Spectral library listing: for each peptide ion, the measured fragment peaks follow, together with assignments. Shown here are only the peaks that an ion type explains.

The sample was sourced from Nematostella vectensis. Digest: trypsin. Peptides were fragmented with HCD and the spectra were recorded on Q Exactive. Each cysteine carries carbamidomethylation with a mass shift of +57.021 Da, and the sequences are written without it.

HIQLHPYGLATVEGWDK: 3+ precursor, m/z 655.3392
136.076	23	Y immonium
147.113	30	y1
159.092	29	W immonium
223.155	78	a2
233.128	66	internal PY-CO
251.150	55	b2
261.123	17	internal PY
262.140	39	y2
315.179	46	b5^2+
318.146	27	internal PYG
361.198	23	b3-H2O
363.706	16	b6^2+
379.208	36	b3
445.238	20	b7^2+
448.219	16	y3
473.748	53	b8^2+
492.293	56	b4
505.241	42	y4
530.289	31	b9^2+
565.807	20	b10^2+
601.357	44	a5
607.327	41	b11-H2O^2+
629.352	100	b5
634.281	24	y5
668.332	37	y12^2+
733.357	23	y6
834.400	39	y7
905.435	50	y8
913.971	17	y16^2+
1075.541	73	y10
1238.607	26	y11
1335.659	36	y12
Reliability: confident